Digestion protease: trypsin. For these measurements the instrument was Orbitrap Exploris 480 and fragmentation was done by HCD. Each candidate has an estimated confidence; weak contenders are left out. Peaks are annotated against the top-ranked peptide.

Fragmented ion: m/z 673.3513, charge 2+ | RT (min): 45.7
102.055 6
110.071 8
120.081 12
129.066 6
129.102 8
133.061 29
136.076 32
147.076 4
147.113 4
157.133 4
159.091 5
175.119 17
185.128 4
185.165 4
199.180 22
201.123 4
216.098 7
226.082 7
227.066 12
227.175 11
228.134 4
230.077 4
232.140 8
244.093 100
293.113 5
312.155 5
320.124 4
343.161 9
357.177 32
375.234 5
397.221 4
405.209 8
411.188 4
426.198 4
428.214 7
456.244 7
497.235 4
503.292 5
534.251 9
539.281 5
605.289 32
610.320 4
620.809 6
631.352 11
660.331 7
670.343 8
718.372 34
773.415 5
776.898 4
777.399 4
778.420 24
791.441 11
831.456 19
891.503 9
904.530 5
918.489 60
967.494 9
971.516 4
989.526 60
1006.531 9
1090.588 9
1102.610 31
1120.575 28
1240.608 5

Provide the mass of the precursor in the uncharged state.
Computed: 1344.688 Da. Method: (m/z − 1.00728) × 2.

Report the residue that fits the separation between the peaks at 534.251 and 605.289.
The peaks are 71.038 apart, matching alanine (A) with residue mass 71.037.

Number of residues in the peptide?
Residue count: 12.

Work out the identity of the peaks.
y1 = 175.119, y3 = 405.209, y4 = 534.251, y5 = 605.289, y6 = 718.372, y7 = 831.456, y8 = 918.489, y9 = 989.526, y10 = 1102.610, b2 = 244.093, b3 = 357.177, b4 = 428.214, y9-H2O = 971.516, b2-H2O = 226.082, b2-NH3 = 227.066, b4-NH3 = 411.188, b5-H2O = 497.235, b6-H2O = 610.320, a2 = 216.098, LA-CO internal = 157.133, LA internal = 185.128, LL-CO internal = 199.180, SL internal = 201.123, LL internal = 227.175, E immonium = 102.055

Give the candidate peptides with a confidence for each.
DQLASLLAETER, confident, 99%

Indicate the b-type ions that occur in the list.
b2, b3 and b4.